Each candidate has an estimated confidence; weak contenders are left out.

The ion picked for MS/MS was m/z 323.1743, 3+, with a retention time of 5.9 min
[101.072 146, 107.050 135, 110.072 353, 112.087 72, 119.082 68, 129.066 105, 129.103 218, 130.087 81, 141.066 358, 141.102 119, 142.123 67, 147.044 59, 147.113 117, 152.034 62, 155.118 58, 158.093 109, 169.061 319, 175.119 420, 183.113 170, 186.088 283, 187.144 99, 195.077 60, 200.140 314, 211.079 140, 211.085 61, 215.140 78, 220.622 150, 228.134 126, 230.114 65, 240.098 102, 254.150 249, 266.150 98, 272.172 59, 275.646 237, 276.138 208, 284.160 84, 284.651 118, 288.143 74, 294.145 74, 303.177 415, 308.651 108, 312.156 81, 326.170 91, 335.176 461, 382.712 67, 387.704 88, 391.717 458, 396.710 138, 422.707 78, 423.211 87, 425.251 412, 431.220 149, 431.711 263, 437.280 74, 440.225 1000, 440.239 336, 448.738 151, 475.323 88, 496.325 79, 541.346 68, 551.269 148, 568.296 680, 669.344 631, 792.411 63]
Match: ANLTQHQR
Confidence: 99%
Alternatives: nothing close
Modified residues: none; Theoretical neutral mass: 966.4995 Da; Cleavages seen: 7 of 7; Precursor neutral mass: 966.501 Da; Order not fixed by the main ion series: none
Fragment assignments:
mz,ion
175.119,y1
303.177,y2
440.239,y3
220.622,y3(2+)
568.296,y4
284.651,y4(2+)
669.344,y5
335.176,y5(2+)
391.717,y6(2+)
448.738,y7(2+)
186.088,b2
423.211,y3-17
551.269,y4-17
276.138,y4-17(2+)
326.170,y5-18(2+)
382.712,y6-18(2+)
440.225,y7-17(2+)
169.061,b2-17
158.093,a2
187.144,int. LT-28
200.140,int. NL-28
215.140,int. LT
228.134,int. NL
230.114,int. TQ
101.072,imm. Q
110.072,imm. H
112.087,imm. R-17

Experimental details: The biological material was derived from Homo sapiens. The sample: strain: U2OS; material: cells; method: Q Exactive HF; fraction: F3. Fragmentation was carried out by HCD.